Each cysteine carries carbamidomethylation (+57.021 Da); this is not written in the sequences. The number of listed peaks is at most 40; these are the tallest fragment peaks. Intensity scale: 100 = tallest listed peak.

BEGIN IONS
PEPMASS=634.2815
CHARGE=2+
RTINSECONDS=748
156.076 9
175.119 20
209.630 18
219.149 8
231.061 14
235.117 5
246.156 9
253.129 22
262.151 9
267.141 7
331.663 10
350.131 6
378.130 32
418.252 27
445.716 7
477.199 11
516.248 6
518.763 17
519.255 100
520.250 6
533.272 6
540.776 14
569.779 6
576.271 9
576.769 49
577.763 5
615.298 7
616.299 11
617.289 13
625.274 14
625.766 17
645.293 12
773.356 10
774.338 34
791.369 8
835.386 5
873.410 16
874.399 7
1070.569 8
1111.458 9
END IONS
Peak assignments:
m/z 175.119: y_1+
m/z 262.151: y_2+
m/z 418.252: y_3+
m/z 331.663: y_5++
m/z 791.369: y_6+
m/z 445.716: y_7++
m/z 519.255: y_8++
m/z 576.769: y_9++
m/z 231.061: b_2+
m/z 378.130: b_3+
m/z 477.199: b_4+
m/z 516.248: y_4-NH3+
m/z 645.293: y_5-NH3+
m/z 773.356: y_6-H2O+
m/z 774.338: y_6-NH3+
m/z 873.410: y_7-NH3+
m/z 350.131: a_3+
m/z 625.274: prec-H2O++
m/z 625.766: prec-NH3++
Hits: {"DDFVEQ[Deamidated]DRSR": "confident, 99%"}
Mods: deamidation on Q6; Intensity explained: 67%; Bonds covered: 8 of 9; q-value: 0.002

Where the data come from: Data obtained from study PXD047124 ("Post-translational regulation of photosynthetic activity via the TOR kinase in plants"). Sample source (organism): Nicotiana benthamiana. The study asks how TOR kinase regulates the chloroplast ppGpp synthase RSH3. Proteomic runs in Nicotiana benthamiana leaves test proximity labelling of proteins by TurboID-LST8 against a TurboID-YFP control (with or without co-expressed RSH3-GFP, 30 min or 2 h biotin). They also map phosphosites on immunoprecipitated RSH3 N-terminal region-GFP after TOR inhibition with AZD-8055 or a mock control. Conditions of this sample: material: leaf; treatment: vehicle (DMSO). enzyme=trypsin. Acquisition details: instrument Q Exactive, fragmentation HCD.